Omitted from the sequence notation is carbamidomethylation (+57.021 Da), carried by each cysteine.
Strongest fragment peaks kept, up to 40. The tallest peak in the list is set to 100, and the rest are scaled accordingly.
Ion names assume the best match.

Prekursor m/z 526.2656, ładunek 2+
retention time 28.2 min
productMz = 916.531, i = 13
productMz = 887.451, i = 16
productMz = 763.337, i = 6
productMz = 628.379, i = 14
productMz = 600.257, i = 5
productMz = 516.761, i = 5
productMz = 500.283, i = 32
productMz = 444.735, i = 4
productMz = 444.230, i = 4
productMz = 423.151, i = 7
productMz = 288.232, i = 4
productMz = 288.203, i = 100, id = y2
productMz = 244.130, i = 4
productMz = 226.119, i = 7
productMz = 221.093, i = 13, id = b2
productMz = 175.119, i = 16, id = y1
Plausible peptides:
  GYPM[Oxidation]ADILR, 70%
  something unlisted, 30%
Precursor neutral mass: 1050.517 Da

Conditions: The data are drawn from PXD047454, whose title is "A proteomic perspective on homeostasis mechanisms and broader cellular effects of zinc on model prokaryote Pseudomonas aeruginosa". Taxon: Pseudomonas aeruginosa PAO1. Protease used: trypsin. Data acquired on Q Exactive.